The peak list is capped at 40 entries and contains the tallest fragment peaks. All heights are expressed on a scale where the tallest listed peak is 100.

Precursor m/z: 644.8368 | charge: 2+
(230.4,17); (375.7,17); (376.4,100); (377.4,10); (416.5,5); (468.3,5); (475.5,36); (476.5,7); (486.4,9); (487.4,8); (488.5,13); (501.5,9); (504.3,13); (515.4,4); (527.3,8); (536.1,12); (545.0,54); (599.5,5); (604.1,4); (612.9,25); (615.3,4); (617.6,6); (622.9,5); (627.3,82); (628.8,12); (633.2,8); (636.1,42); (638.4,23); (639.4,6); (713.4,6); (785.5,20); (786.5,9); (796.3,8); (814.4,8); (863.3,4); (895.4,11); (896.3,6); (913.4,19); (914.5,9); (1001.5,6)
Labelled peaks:
| m/z | ion |
|---|---|
| 376.4 | y1 |
| 377.4 | y1 iso1 |
| 475.5 | y2 |
| 476.5 | y2 iso1 |
| 501.5 | y6^2 |
| 504.3 | b5 |
| 545.0 | y7^2 |
| 633.2 | b6-H2O |
| 636.1 | p-H2O^2 |
| 638.4 | y3 |
| 639.4 | y3 iso1 |
| 785.5 | y4 |
| 786.5 | y4 iso1 |
| 796.3 | b7-H2O |
| 814.4 | b7 |
| 895.4 | b8-H2O |
| 896.3 | b8-H2O iso1 |
| 913.4 | b8 |
| 914.5 | y5 |
| 1001.5 | y6 |
Candidates, best first: {"SLSSEM[Oxidation]YVK[TMT6plex]": "very high, 99%"}
Modified residues: oxidation on M6 and a TMT 6/10/11-plex tag on K9; Backbone bonds with an ion: 7 of 8; From protein: Coagulation factor V (F5, O88783); Location: 2102-2110; Organism: Mus musculus; Neutral mass: 1287.659 Da

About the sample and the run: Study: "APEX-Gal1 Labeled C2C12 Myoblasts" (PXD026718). The sample originates from Mus musculus. Sample conditions: strain: C2C12; material: myoblast cells; treatment: APEX-galectin-1 proximity labeling; extract: streptavidin enrichment of biotinylated proteins. The protein sample was treated with trypsin for digestion. Instrument = Orbitrap Fusion; fragmentation = CID. Fragment masses are of low resolution, good to about 0.5 m/z.